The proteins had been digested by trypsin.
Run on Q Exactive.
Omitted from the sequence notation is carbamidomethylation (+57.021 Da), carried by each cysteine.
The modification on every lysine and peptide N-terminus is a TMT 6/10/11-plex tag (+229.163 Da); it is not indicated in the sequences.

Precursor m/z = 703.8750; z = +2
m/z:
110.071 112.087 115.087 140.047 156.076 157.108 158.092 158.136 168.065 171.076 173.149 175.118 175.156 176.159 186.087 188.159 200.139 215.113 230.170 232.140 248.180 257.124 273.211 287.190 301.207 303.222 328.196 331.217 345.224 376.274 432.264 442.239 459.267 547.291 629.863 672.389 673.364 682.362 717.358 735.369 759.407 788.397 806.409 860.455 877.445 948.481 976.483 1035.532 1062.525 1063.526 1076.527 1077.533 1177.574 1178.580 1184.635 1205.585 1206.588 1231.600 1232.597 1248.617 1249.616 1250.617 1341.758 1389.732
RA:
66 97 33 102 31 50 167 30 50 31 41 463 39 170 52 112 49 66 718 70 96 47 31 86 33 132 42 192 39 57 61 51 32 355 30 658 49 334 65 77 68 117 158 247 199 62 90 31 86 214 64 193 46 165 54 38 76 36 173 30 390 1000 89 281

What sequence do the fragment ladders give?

The precursor at m/z 703.8750 with charge 2+ has a neutral mass of 1405.735 Da.

From the C-terminus, the y series, with water plus one proton (19.018) as its origin:
y1 175.118: +156.100 = R
y2 232.140: +57.022 = G
y3 345.224: +113.084 = L/I
y4 459.267: +114.043 = N
y? 759.407: +300.140 = a mass that would fit H + Y, or N + W
y? 860.455: +101.048 = T
y? 1076.527: +216.072 = a mass that would fit D + T, or E + S
Delta mass, final y ion to intact peptide (MH+): 330.22 = T with the terminal +229.16

b ladder (N-terminus first), start = proton (1.007):
b1 331.217: +330.210 = T with the terminal +229.16
b2 432.264: +101.047 = T
b3 547.291: +115.027 = D
b5 735.369: +188.078 = a mass that would fit G + M, or S + T
b6 806.409: +71.040 = A
b7 877.445: +71.036 = A
b8 948.481: +71.036 = A
b9 1062.525: +114.044 = N
From the end of the b ladder to the whole peptide (MH+, less water): 326.21 = a gap that this step does not resolve

Given the precursor mass, the b ion at 735.369 and the y ion at 759.407 break bonds that are 87.03 apart: S

TTDTSAAANIGR is the matched peptide, and its calculated mass is 1405.736 Da. The masses do not tell L from I, so that choice is not read from the ladders.

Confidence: 99%
Marked peaks: whole tag 230.170, y1+ 175.118, b3+ 547.291, y9+ 860.455, b7+ 877.445, b1+ 331.217, y1-NH3+ 158.092, b6+ 806.409, a1+ 303.222, b6-H2O+ 788.397, imm(R-NH3) 112.087, b9+ 1062.525, b5+ 735.369, y2+ 232.140, y8+ 759.407, y2-NH3+ 215.113, b5-H2O+ 717.358, y11+ 1076.527, b8+ 948.481, b2+ 432.264, y4-NH3+ 442.239, y1-H2O+ 157.108, AAN internal 257.124, y3-NH3+ 328.196, y3+ 345.224, y4+ 459.267